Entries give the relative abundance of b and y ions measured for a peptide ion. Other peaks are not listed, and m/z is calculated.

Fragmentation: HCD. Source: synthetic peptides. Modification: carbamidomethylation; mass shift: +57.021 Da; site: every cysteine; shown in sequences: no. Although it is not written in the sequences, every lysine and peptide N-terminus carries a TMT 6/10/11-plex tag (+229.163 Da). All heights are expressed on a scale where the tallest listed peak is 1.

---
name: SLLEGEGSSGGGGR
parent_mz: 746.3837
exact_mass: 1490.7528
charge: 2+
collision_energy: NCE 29
moz: [175.119, 289.162, 317.202, 346.183, 403.205, 430.286, 543.370, 634.290, 672.413, 729.434, 820.354, 858.477, 915.498, 949.397, 1002.531, 1062.481, 1089.562, 1146.584, 1175.565, 1203.605, 1260.627, 1317.648]
intensity: [0.210, 0.050, 0.420, 0.050, 0.110, 0.530, 0.590, 0.730, 0.950, 0.130, 1.000, 0.620, 0.060, 0.550, 0.150, 0.470, 0.070, 0.060, 0.320, 0.050, 0.070, 0.150]
ann: ["y1", "y3", "b1", "y4", "y5", "b2", "b3", "y8", "b4", "b5", "y10", "b6", "b7", "y11", "b8", "y12", "b9", "b10", "y13", "b11", "b12", "b13"]

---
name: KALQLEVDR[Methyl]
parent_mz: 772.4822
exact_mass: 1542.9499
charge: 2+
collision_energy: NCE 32
moz: [189.135, 304.162, 403.230, 450.308, 506.850, 532.273, 571.371, 587.428, 620.905, 645.357, 658.465, 678.419, 771.549, 886.499, 899.608, 957.536, 1012.692, 1141.734, 1240.803, 1355.830]
intensity: [1.000, 0.030, 0.210, 0.070, 0.090, 0.020, 0.250, 0.190, 0.130, 0.030, 0.070, 0.270, 0.080, 0.040, 0.100, 0.100, 0.050, 0.160, 0.030, 0.390]
ann: ["y1", "y2", "y3", "b4++", "b5++", "y4", "b6++", "b1", "b7++", "y5", "b2", "b8++", "b3", "y7", "b4", "y8", "b5", "b6", "b7", "b8"]

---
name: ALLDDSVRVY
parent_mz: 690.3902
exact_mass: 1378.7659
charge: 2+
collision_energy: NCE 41
moz: [182.081, 281.150, 301.207, 414.291, 437.251, 527.375, 536.319, 550.319, 623.351, 642.402, 738.378, 757.429, 844.461, 853.405, 943.530, 966.489, 1079.573]
intensity: [0.120, 0.070, 0.520, 0.490, 0.080, 0.280, 0.170, 0.200, 1.000, 0.500, 0.630, 0.960, 0.630, 0.150, 0.170, 0.160, 0.200]
ann: ["y1", "y2", "b1", "b2", "y3", "b3", "y4", "b8++", "y5", "b4", "y6", "b5", "b6", "y7", "b7", "y8", "y9"]

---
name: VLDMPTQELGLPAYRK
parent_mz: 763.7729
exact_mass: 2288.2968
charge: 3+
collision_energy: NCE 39
moz: [329.239, 376.276, 432.269, 442.323, 488.811, 517.321, 532.377, 557.350, 573.863, 638.385, 688.390, 695.440, 702.414, 752.938, 766.477, 785.443, 801.464, 863.530, 866.984, 886.491, 924.498, 957.521, 976.614, 981.040, 1014.549, 1033.636, 1143.592, 1146.720, 1275.762, 1313.697, 1403.821, 1426.781, 1504.869, 1601.921]
intensity: [0.451, 0.225, 0.211, 0.183, 0.042, 0.056, 0.028, 1.000, 0.296, 0.056, 0.620, 0.014, 0.070, 0.042, 0.028, 0.028, 0.380, 0.437, 0.394, 0.099, 0.099, 0.028, 0.042, 0.127, 0.070, 0.211, 0.099, 0.085, 0.056, 0.056, 0.028, 0.028, 0.028, 0.070]
ann: ["b1", "y1", "y5++", "b2", "y6++", "y7++", "y2", "b3", "y8++", "y9++", "b4", "y3", "y10++", "y11++", "y4", "b5", "y12++", "y5", "y13++", "b6", "y14++", "b15++", "y6", "y15++", "b7", "y7", "b8", "y8", "y9", "b10", "y10", "b11", "y11", "y12"]

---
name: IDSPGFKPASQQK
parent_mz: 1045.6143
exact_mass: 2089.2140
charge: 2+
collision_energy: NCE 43
moz: [343.254, 376.276, 458.281, 504.334, 545.313, 602.361, 622.890, 632.393, 642.366, 699.387, 719.425, 773.461, 790.462, 816.977, 846.456, 887.515, 1203.714, 1244.773, 1545.915]
intensity: [0.230, 0.290, 1.000, 0.140, 0.220, 0.030, 0.030, 0.070, 0.030, 0.110, 0.130, 0.040, 0.030, 0.020, 0.090, 0.400, 0.050, 0.020, 0.010]
ann: ["b1", "y1", "b2", "y2", "b3", "b7++", "y7++", "y3", "b4", "b5", "y4", "y10++", "y5", "y11++", "b6", "y6", "b7", "y7", "y10"]

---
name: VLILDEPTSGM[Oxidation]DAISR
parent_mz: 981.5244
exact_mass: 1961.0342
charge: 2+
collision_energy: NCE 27
moz: [175.119, 262.151, 329.239, 375.235, 442.323, 446.272, 555.407, 561.299, 668.491, 765.356, 783.518, 852.388, 912.560, 953.436, 1009.613, 1050.488, 1179.531, 1197.693, 1294.558, 1407.642, 1516.777, 1520.726]
intensity: [0.160, 0.110, 1.000, 0.040, 0.890, 0.840, 0.920, 0.050, 0.400, 0.030, 0.850, 0.020, 0.410, 0.020, 0.010, 0.200, 0.180, 0.010, 0.060, 0.050, 0.010, 0.010]
ann: ["y1", "y2", "b1", "y3", "b2", "y4", "b3", "y5", "b4", "y7", "b5", "y8", "b6", "y9", "b7", "y10", "y11", "b9", "y12", "y13", "b12", "y14"]

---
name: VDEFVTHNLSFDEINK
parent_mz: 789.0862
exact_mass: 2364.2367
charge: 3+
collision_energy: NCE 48
moz: [329.239, 376.276, 444.266, 490.319, 529.279, 573.308, 586.301, 603.403, 720.377, 732.445, 819.445, 847.472, 920.493, 994.541, 1081.573]
intensity: [0.190, 0.240, 0.660, 0.280, 0.030, 1.000, 0.060, 0.090, 0.840, 0.070, 0.380, 0.040, 0.190, 0.020, 0.020]
ann: ["b1", "y1", "b2", "y2", "b7++", "b3", "b8++", "y3", "b4", "y4", "b5", "y5", "b6", "y6", "y7"]

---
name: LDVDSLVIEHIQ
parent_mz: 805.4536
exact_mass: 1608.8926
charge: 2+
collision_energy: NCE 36
moz: [147.076, 260.160, 343.254, 397.219, 458.281, 526.262, 557.350, 672.377, 675.877, 759.409, 872.493, 971.561, 1084.645, 1213.688]
intensity: [0.190, 0.170, 0.120, 0.300, 0.250, 0.100, 0.070, 0.380, 0.210, 0.450, 0.820, 1.000, 0.310, 0.580]
ann: ["y1", "y2", "b1", "y3", "b2", "y4", "b3", "b4", "b10++", "b5", "b6", "b7", "b8", "b9"]

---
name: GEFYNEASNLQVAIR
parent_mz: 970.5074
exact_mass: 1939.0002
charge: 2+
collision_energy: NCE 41
moz: [175.119, 287.192, 288.203, 359.240, 416.234, 458.309, 563.303, 586.367, 699.451, 726.366, 813.494, 840.409, 900.526, 969.452, 971.563, 1040.489, 1100.606, 1127.521, 1214.649, 1241.564, 1354.648, 1377.712, 1524.781]
intensity: [1.000, 0.350, 0.090, 0.120, 0.980, 0.110, 0.610, 0.120, 0.070, 0.480, 0.080, 0.540, 0.130, 0.430, 0.290, 0.260, 0.140, 0.160, 0.150, 0.250, 0.060, 0.120, 0.100]
ann: ["y1", "b1", "y2", "y3", "b2", "y4", "b3", "y5", "y6", "b4", "y7", "b5", "y8", "b6", "y9", "b7", "y10", "b8", "y11", "b9", "b10", "y12", "y13"]

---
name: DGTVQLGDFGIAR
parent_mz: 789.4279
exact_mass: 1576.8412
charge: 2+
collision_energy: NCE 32
moz: [175.119, 246.156, 345.197, 402.219, 416.262, 503.266, 563.330, 602.335, 678.357, 730.393, 735.378, 843.477, 848.462, 900.499, 976.521, 1015.526, 1075.589, 1162.594, 1176.637, 1219.616, 1233.659, 1332.700, 1403.737]
intensity: [0.250, 0.040, 0.270, 0.060, 0.040, 0.190, 1.000, 0.190, 0.030, 0.300, 0.100, 0.130, 0.090, 0.050, 0.100, 0.590, 0.080, 0.040, 0.030, 0.130, 0.230, 0.050, 0.060]
ann: ["y1", "y2", "b1", "b2", "y4", "b3", "y5", "b4", "y6", "b5", "y7", "b6", "y8", "b7", "y9", "b8", "y10", "b9", "y11", "b10", "y12", "b11", "b12"]